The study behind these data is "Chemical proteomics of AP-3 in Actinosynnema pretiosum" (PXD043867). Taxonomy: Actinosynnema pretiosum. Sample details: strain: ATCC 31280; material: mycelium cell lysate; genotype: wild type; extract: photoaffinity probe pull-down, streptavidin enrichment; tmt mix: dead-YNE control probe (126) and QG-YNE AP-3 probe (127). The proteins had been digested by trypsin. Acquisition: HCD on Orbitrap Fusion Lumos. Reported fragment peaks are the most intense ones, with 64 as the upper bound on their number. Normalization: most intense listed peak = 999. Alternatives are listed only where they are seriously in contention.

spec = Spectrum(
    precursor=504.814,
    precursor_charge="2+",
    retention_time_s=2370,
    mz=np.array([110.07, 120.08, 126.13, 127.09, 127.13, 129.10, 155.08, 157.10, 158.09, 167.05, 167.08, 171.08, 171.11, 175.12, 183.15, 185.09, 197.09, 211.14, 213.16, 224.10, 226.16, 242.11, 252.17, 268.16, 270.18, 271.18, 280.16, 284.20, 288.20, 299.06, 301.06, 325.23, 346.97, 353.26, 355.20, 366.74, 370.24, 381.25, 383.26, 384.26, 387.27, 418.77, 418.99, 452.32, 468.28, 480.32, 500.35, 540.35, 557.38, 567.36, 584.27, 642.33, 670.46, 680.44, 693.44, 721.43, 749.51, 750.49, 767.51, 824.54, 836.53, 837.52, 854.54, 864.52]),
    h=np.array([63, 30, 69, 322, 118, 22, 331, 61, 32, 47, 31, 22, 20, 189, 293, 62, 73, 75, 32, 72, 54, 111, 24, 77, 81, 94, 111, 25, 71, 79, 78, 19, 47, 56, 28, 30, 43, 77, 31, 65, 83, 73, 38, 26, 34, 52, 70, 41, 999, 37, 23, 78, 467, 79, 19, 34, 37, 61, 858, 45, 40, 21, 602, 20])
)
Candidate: GPSPIGLVLR
Probability: 99%
Next best: none
Modified residues: none
Matched intensity: 80%
Backbone bonds with an ion: 8 of 9
From protein: DUF87 domain-containing protein (KCV87_11965, A0AA45LBI1)
Location: 53-62
Taxon: Actinosynnema pretiosum
Observed mass: 1007.613 Da
Order not fixed by the main ion series: G1-P2
Fragment annotation: 557.38 -> y5, 767.51 -> y7, 854.54 -> y8, 670.46 -> y6, 155.08 -> b2, 127.09 -> a2, 183.15 -> internal PI-CO, 175.12 -> y1, 242.11 -> b3, 271.18 -> y2-NH3, 387.27 -> y3, 270.18 -> internal GLV, 381.25 -> internal PIGL, 268.16 -> internal PIG, 211.14 -> internal PI, 418.77 -> y8-H2O 2+, 224.10 -> b3-H2O, 288.20 -> y2, 500.35 -> y4, 384.26 -> y7 2+, 185.09 -> internal PS, 750.49 -> y7-NH3, 157.10 -> internal PS-CO, 480.32 -> internal PIGLV, 370.24 -> y3-NH3, 540.35 -> y5-NH3, 836.53 -> y8-H2O, 158.09 -> y1-NH3, 213.16 -> internal LV, 167.08 -> internal PS-H2O, 383.26 -> internal IGLV, 355.20 -> internal SPIG, 284.20 -> internal IGL, 837.52 -> y8-NH3, 171.11 -> internal IG